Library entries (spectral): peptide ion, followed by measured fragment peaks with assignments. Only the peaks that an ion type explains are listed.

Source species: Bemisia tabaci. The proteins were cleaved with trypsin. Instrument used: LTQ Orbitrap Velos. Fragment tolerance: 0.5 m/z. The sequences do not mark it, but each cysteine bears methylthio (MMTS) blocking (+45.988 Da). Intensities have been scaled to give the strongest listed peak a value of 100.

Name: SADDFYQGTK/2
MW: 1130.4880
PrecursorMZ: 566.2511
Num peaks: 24
274.25 10 b3
305.42 19 y3
389.34 14 b4
433.39 16 y4
487.42 22 y8²⁺
508.23 4 a5
518.12 12 b5-H2O
536.12 22 b5
537.11 6 b5 isotope
557.38 79 p-H2O²⁺
596.29 53 y5
597.33 14 y5 isotope
681.22 6 b6-H2O
699.28 11 b6
743.35 31 y6
744.36 10 y6 isotope
809.40 6 b7-H2O
827.25 19 b7
858.33 31 y7
859.44 11 y7 isotope
967.23 8 b9-H2O
973.32 100 y8
974.36 37 y8 isotope
985.27 9 b9
Match confidence: very high

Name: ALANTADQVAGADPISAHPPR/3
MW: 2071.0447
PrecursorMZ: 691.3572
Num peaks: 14
438.07 16 y8²⁺
471.40 5 b5
524.29 5 b6-H2O
559.47 16 y11²⁺
594.98 36 y12²⁺
630.22 25 y19³⁺
644.61 11 y13²⁺
708.61 8 y14²⁺
766.07 48 y15²⁺
801.53 54 y16²⁺
843.09 7 y17-H2O²⁺
852.09 37 y17²⁺
909.11 55 y18²⁺
944.57 100 y19²⁺
Match confidence: very high

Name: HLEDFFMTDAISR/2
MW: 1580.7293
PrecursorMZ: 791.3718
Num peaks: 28
251.22 20 b2
446.35 26 y4
495.21 20 b4
561.30 8 y5
614.24 6 a5
642.28 17 b5
643.33 7 b5 isotope
662.29 20 y6
663.42 5 y6 isotope
761.41 7 a6
775.54 7 y7-H2O
782.46 65 p-H2O²⁺
920.27 12 b7
940.37 47 y8
941.35 12 y8 isotope
1021.33 5 b8
1087.38 41 y9
1088.37 15 y9 isotope
1136.30 15 b9
1137.28 9 b9 isotope
1202.37 37 y10
1203.41 20 y10 isotope
1313.46 6 y11-H2O
1320.47 7 b11
1331.39 100 y11
1332.42 59 y11 isotope
1444.47 16 y12
1445.48 16 y12 isotope
Match confidence: very high